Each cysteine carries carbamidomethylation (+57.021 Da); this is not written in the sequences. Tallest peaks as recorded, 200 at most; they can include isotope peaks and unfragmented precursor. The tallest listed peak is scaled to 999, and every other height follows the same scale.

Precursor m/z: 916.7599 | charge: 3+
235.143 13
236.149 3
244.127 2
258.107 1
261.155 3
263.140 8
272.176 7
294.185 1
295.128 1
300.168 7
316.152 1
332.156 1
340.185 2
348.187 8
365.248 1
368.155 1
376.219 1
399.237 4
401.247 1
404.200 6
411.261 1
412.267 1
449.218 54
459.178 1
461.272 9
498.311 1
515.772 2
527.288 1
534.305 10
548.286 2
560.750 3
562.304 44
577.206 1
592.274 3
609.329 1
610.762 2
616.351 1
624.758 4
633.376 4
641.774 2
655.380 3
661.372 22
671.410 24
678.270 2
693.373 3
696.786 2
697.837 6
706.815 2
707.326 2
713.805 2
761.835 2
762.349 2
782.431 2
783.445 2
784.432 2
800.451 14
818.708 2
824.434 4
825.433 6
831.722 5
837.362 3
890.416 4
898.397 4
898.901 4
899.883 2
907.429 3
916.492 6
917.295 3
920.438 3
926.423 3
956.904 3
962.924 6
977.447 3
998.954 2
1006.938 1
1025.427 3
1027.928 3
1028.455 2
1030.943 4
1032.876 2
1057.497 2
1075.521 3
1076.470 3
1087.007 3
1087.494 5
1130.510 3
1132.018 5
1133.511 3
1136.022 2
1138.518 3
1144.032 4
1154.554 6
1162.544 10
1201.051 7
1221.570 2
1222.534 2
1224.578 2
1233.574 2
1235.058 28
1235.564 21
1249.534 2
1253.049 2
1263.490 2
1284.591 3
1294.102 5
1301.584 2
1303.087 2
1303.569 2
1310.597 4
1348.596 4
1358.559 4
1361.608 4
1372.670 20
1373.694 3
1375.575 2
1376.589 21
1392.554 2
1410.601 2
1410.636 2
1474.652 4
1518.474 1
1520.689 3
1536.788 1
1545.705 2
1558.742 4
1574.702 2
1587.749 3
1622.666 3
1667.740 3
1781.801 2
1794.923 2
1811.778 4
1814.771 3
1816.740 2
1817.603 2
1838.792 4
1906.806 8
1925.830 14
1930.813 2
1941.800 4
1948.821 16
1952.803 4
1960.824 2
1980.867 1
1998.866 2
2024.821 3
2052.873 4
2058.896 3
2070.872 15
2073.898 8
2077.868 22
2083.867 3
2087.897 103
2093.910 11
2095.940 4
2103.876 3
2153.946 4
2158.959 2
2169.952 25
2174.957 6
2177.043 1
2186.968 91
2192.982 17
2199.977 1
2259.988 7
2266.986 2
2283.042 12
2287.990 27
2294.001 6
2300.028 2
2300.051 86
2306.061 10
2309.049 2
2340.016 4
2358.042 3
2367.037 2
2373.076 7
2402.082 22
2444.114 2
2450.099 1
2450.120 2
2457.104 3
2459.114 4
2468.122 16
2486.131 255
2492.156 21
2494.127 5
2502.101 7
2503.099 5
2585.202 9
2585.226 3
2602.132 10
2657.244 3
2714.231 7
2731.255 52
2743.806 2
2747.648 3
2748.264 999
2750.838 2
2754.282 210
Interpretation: YVWLVYEQEQPLSCDEPILSNK and a potassium ion in place of a proton (+37.956 Da), position not fixed by the fragments (low, 40%) / anything else (low, 60%)
Precursor neutral mass: 2747.258 Da
What each peak is: 235.143 (a2), 236.149 (a2 M+1), 244.127 (y2-NH3), 258.107 (internal EQ), 261.155 (y2), 263.140 (b2), 340.185 (internal EPI), 348.187 (y3), 399.237 (internal VWL), 411.261 (internal PILS), 449.218 (b3), 461.272 (y4), 498.311 (internal VWLV), 534.305 (a4), 562.304 (b4), 633.376 (a5), 661.372 (b5), 671.410 (y6), 800.451 (y7), 824.434 (b6), 898.397 (y15++), 898.901 (y15++ M+1), 962.924 (y16++), 1057.497 (y9-H2O), 1075.521 (y9), 1162.544 (y10), 1235.058 (y20-NH3++), 1235.564 (y20-NH3++ M+1), 1284.591 (y21-NH3++), 1348.596 (a10), 1372.670 (y12), 1376.589 (b10), 1667.740 (y14), 1906.806 (y16-H2O), 1930.813 (b15-H2O), 1948.821 (b15), 2070.872 (y17-NH3), 2077.868 (b16), 2087.897 (y17), 2169.952 (y18-NH3), 2186.968 (y18), 2283.042 (y19-NH3), 2287.990 (b18), 2300.051 (y19), 2468.122 (y20-H2O), 2486.131 (y20), 2585.202 (y21), 2602.132 (b21), 2748.264 (parent)

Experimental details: Sample species: Mus musculus. Recorded for this sample: material: sperm from caudal epididymis; time: 8 weeks old; multiplexed genotypes: Tmem232 knockout and wild type. Proteins were digested with trypsin. Source instrument: timsTOF Pro. Fragment peaks have been charge-reduced to 1+ wherever their charge could be determined.